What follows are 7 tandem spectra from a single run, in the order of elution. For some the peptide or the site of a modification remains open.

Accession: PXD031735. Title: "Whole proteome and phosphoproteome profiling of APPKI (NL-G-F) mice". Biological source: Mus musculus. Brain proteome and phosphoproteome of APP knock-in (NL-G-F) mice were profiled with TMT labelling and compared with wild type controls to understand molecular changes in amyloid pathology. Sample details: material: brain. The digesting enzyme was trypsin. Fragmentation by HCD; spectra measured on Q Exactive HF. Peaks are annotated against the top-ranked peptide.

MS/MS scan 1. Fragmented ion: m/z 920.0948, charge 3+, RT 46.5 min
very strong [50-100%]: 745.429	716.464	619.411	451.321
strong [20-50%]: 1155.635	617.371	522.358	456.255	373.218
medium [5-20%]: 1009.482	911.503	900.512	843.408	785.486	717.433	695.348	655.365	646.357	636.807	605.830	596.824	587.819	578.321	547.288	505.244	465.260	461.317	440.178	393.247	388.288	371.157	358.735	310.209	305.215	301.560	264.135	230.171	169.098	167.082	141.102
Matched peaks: internal-PA-CO at 141.102, internal-PA at 169.098, cleaved tag at 305.215, y3 2+ at 310.209, y4 2+ at 358.735, internal-PASD at 371.157, b4-H3PO4 2+ at 373.218, y5-H3PO4 2+ at 393.247, y1 at 451.321, b1 at 461.317, b6-H3PO4 2+ at 505.244, y2 at 522.358, y9-H3PO4 2+ at 578.321, b3-H3PO4 at 617.371, y3 at 619.411, y4 at 716.464, b4-H3PO4 at 745.429, y5-H3PO4 at 785.486, b4 at 843.408, y6-H3PO4 at 900.512, b6-H3PO4 at 1009.482, y9-H3PO4 at 1155.635
Possible peptides:
1. (tmtpro)-RSS(ph)QPS(ph)PTTVPASDS(ph)PPAK(tmtpro) [50%]
2. (tmtpro)-RS(ph)SQPS(ph)PTTVPASDS(ph)PPAK(tmtpro) [40%]
The doubt is over which residue is modified.
Protein match: MAP7 domain-containing protein 1 (Map7d1, A2AJI0)
Protein's organism: Mus musculus
Observed mass: 2757.263 Da

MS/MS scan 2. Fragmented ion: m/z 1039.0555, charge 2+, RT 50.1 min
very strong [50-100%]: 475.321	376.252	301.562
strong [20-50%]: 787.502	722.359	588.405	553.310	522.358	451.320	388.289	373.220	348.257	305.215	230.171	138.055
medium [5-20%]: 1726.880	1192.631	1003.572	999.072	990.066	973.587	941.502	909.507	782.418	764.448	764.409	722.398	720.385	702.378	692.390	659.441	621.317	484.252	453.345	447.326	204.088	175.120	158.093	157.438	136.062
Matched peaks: cleaved tag at 305.215, a1 at 348.257, b1 at 376.252, a2 at 447.326, y1 at 451.320, b2 at 475.321, y2 at 522.358, b3 at 588.405, b4 at 659.441, b5 at 787.502
Possible peptides:
1. (tmtpro)-AVLAQGQS(ph)SEQAAK(tmtpro) with an M+1 precursor [45%]
2. (tmtpro)-AVLAQGQSS(ph)EQAAK(tmtpro) with an M+1 precursor [45%]
The doubt is over which residue is modified.
Protein match: Protein deacetylase HDAC6 (Hdac6, Q9Z2V5)
Protein's organism: Mus musculus
Observed mass: 2076.096 Da (M+1 peak)

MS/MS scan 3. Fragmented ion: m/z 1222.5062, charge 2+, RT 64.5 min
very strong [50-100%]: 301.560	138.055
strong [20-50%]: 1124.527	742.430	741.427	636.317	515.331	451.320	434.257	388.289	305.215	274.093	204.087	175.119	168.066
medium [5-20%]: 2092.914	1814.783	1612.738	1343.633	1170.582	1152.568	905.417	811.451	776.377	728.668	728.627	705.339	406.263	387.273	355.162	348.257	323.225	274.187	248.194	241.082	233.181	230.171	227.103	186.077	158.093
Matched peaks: y1-NH3 at 158.093, y1 at 175.119, y2 at 274.187, cleaved tag at 305.215, internal-PEQ at 355.162, y3 at 387.273, a1 at 406.263, b1 at 434.257, y4 at 515.331, b3 at 636.317, b4-H3PO4 at 705.339, y6 at 741.427, y6 iso1 at 742.430, b5-H3PO4 at 776.377, b6-H3PO4 at 905.417
Possible peptides:
1. (tmtpro)-ESDS(ph)AEGDETES(ph)PEQLVR with an M+2 precursor [80%]
2. (tmtpro)-ESDS(ph)AEGDET(ph)ESPEQLVR with an M+2 precursor [10%]
The doubt is over which residue is modified.
Observed mass: 2442.998 Da (M+2 peak)

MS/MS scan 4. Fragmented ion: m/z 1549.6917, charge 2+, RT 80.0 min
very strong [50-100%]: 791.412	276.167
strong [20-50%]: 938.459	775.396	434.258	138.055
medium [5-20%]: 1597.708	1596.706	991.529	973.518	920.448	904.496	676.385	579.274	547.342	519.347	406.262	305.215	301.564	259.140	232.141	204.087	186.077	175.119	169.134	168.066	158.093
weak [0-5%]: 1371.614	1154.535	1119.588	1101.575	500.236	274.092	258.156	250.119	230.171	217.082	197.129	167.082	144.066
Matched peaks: y1-NH3 at 158.093, internal-PV-CO at 169.134, y1 at 175.119, internal-PV at 197.129, internal-ES at 217.082, y2-H2O at 258.156, y2-NH3 at 259.140, y2 at 276.167, cleaved tag at 305.215, a1 at 406.262, b1 at 434.258, internal-PVSTD at 500.236, a2 at 519.347, b2 at 547.342, y5 at 579.274, b3 at 676.385, y7 at 775.396, b4 at 791.412, b5 at 904.496, y8-H2O at 920.448, y8 at 938.459, b6-H2O at 973.518, b6 at 991.529, b7-H2O at 1101.575, b7 at 1119.588, y10 at 1154.535, y14 at 1596.706, y14 iso1 at 1597.708
Possible peptides:
1. (tmtpro)-EIEDLSQSQS(ph)PESETDYPVSTDTR with an M+1 precursor [70%]
2. (tmtpro)-EIEDLSQS(ph)QSPESETDYPVSTDTR with an M+1 precursor [25%]
The doubt is over which residue is modified.
Protein match: Neurobeachin (Nbea, Q9EPN1)
Protein's organism: Mus musculus
Observed mass: 3097.369 Da (M+1 peak)

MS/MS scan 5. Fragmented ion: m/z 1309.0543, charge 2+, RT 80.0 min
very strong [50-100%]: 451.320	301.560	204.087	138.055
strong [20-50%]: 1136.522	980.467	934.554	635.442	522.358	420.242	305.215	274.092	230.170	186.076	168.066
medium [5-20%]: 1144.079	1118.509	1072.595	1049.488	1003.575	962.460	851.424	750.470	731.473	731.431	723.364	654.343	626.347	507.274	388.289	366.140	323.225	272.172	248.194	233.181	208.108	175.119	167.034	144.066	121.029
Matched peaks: cleaved tag at 305.215, b1 at 420.242, y1 at 451.320, b2 at 507.274, y2 at 522.358, a3 at 626.347, y3 at 635.442, b3 at 654.343, b4-H3PO4 at 723.364, y4 at 750.470, b5-H3PO4 at 851.424, y6 at 934.554, b6-H3PO4 at 980.467, y7-H3PO4 at 1003.575
Possible peptides:
1. (tmtpro)-DSFS(ph)QESS(ph)PSS(ph)PSDLAK(tmtpro) [50%]
2. (tmtpro)-DSFS(ph)QESSPS(ph)S(ph)PSDLAK(tmtpro) [20%]
3. (tmtpro)-DSFS(ph)QES(ph)SPSS(ph)PSDLAK(tmtpro) [20%]
The doubt is over which residue is modified.
Protein match: Protein piccolo (Pclo, Q9QYX7)
Protein's organism: Mus musculus
Observed mass: 2616.094 Da

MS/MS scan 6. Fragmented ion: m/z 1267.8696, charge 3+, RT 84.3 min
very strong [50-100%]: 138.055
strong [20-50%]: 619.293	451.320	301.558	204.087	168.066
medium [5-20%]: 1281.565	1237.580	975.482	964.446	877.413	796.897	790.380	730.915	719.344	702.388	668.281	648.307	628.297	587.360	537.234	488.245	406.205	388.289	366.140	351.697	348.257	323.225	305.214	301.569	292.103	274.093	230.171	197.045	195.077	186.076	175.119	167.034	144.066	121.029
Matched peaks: y1 at 175.119, cleaved tag at 305.214, b4-H3PO4 2+ at 351.697, y4 at 406.205, b7-H3PO4 2+ at 488.245, b7 2+ at 537.234, b3-H3PO4 at 587.360, b9-H3PO4 2+ at 619.293, y7 at 648.307, b9 2+ at 668.281, b4-H3PO4 at 702.388, y8 at 719.344, y9 at 790.380, b12-H3PO4 2+ at 796.897, y10 at 877.413, y11 at 964.446, b7-H3PO4 at 975.482, b9-H3PO4 at 1237.580, y14 at 1281.565
Possible peptides:
1. (tmtpro)-RGS(ph)DASDFDLLETQSAC(cam)S(ph)DTSESSAAGGQGSSR with an M+1 precursor [35%]
2. (tmtpro)-RGS(ph)DASDFDLLETQS(ph)AC(cam)SDTSESSAAGGQGSSR with an M+1 precursor [30%]
3. (tmtpro)-RGS(ph)DASDFDLLET(ph)QSAC(cam)SDTSESSAAGGQGSSR with an M+1 precursor [15%]
4. another sequence or form [20%]
The doubt is over which residue is modified.
Protein match: Microtubule-actin cross-linking factor 1, isoforms 6/7 (Macf1, Q69ZZ9)
Protein's organism: Mus musculus
Observed mass: 3800.587 Da (M+1 peak)

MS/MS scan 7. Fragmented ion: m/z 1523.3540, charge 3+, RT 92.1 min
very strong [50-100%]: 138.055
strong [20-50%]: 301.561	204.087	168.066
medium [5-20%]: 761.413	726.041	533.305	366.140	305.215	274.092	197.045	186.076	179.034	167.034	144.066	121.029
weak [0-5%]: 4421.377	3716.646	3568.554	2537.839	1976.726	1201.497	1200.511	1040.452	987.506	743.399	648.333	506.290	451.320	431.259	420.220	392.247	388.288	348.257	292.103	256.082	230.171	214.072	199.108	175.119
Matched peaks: y1 at 175.119, cleaved tag at 305.215, b1 at 392.247, y4 at 420.220, b2 at 506.290, y5 at 533.305, y6 at 648.333, b5-H2O at 743.399, b5 at 761.413, b7 at 987.506
Possible peptides:
1. (tmtpro)-SNGPTPELLASS(ph)PPDNK(tmtpro)S(ph)PDEATAADQESEDDLSASR with an M+1 precursor [15%]
2. (tmtpro)-SNGPTPELLASS(ph)PPDNK(tmtpro)SPDEATAADQES(ph)EDDLSASR with an M+1 precursor [10%]
3. (tmtpro)-SNGPTPELLASSPPDNK(tmtpro)S(ph)PDEATAADQES(ph)EDDLSASR with an M+1 precursor [10%]
4. another sequence or form [65%]
The doubt is over which residue is modified.
Observed mass: 4567.040 Da (M+1 peak)